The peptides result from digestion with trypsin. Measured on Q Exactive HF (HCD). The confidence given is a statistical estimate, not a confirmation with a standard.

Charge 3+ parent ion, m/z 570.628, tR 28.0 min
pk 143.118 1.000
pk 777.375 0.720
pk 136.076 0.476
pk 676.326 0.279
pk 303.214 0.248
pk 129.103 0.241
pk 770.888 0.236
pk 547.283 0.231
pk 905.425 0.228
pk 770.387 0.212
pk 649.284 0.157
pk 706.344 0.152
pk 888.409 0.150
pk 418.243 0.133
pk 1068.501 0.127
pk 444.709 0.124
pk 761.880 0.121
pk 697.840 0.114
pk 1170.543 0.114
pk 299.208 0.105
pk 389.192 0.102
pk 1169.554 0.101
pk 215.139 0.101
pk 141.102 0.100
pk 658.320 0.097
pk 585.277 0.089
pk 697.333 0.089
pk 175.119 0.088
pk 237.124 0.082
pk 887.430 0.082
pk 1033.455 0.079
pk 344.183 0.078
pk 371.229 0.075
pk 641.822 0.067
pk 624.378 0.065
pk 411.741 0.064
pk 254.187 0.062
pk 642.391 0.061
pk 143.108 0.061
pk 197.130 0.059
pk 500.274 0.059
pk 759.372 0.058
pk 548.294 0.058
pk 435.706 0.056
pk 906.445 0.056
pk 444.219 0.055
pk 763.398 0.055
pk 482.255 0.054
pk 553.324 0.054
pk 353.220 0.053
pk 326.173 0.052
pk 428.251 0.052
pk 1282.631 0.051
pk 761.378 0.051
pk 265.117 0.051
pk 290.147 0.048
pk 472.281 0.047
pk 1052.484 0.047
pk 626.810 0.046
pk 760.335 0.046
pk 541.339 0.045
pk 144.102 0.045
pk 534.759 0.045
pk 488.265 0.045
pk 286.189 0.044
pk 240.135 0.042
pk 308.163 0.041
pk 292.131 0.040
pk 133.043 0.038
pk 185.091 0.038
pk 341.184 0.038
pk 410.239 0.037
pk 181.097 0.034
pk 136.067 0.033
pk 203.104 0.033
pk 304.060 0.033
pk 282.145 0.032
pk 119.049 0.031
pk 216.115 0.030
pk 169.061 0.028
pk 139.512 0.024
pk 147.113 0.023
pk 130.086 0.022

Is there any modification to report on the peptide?
Yes, record carbamidomethylation on the N-terminus.

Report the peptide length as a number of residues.
13 residues long.

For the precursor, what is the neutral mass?
Mass (neutral) 1708.862 Da, computed as (m/z − 1.00728) × 3.

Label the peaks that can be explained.
143.118: a(1), 777.375: y(6), 136.076: imm(Y), 676.326: y(5), 303.214: y(2), 129.103: y(1)-H2O, 770.888: y(12)++ isotope, 547.283: y(4), 905.425: y(7), 770.387: y(12)++, 706.344: y(11)++, 888.409: y(7)-NH3, 418.243: y(3), 1068.501: y(8), 444.709: y(7)-NH3++, 761.880: y(12)-NH3++, 697.840: y(11)-H2O++ isotope, 299.208: b(2), 389.192: y(6)++, 1169.554: y(9), 215.139: int(LT), 141.102: b(2)-H2O++, 658.320: y(5)-H2O, 585.277: y(9)++, 697.333: y(11)-H2O++, 237.124: int(TY-CO), 887.430: y(7)-H2O, 344.183: int(ELT), 371.229: int(KEL), 641.822: y(10)++, 624.378: b(5)-H2O, 642.391: b(5), 197.130: int(LT-H2O), 759.372: y(6)-H2O, 444.219: y(7)-H2O++, 353.220: int(KEL-H2O), 326.173: int(ELT-H2O), 428.251: b(3), 1282.631: y(10), 761.378: y(12)-H2O++, 265.117: int(TY), 472.281: int(KELT), 541.339: b(4), 534.759: y(8)++, 286.189: y(2)-NH3, 292.131: int(YQ), 410.239: b(3)-H2O, 147.113: y(1), 130.086: y(1)-NH3

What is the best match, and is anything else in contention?
[Carbamidomethyl]-IKELTYQTEEDRK
Probability: 0.90